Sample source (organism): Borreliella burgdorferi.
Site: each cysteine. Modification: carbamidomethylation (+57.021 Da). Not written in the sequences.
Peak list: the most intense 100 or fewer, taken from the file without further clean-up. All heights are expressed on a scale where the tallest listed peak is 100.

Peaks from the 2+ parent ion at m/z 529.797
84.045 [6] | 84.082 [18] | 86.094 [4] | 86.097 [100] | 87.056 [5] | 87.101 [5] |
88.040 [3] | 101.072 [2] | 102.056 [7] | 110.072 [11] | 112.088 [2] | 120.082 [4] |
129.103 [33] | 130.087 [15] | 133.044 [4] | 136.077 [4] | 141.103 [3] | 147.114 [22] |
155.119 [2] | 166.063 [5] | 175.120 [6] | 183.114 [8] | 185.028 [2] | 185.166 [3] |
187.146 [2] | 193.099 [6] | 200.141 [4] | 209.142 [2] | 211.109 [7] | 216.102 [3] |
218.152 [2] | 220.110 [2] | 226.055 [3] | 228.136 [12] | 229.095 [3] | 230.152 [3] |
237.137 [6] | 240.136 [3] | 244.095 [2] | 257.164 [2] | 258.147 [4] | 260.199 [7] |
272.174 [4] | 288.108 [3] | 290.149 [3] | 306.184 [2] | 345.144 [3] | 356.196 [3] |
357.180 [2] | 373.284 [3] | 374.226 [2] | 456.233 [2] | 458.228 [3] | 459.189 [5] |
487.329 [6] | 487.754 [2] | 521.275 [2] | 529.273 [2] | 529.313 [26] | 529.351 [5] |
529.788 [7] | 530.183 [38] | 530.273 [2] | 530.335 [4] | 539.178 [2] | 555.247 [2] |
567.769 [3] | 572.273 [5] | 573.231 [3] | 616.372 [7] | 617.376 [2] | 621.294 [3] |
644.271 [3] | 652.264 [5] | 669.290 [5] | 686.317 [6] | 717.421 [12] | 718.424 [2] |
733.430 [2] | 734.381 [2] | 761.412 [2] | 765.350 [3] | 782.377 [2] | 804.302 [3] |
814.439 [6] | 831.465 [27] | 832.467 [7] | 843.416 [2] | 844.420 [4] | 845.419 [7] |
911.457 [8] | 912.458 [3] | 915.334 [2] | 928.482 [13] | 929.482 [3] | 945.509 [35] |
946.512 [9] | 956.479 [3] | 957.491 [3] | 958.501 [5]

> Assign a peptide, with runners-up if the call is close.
{"[Acetyl]-SNTNLNLLK": "99%"}

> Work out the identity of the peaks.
{"147.114": "y1", "260.199": "y2", "373.284": "y3", "487.329": "y4", "244.095": "b2", "345.144": "b3", "459.189": "b4", "572.273": "b5", "686.317": "b6", "129.103": "y1-H2O", "130.087": "y1-NH3", "555.247": "b5-NH3", "669.290": "b6-NH3", "782.377": "b7-NH3", "102.056": "a1", "216.102": "a2", "84.082": "imm. K-NH3", "86.097": "imm. L/I", "87.056": "imm. N", "87.101": "imm. L/I isotope"}

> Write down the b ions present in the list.
b2, b3, b4, b5 and b6.

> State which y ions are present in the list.
y1, y2, y3 and y4.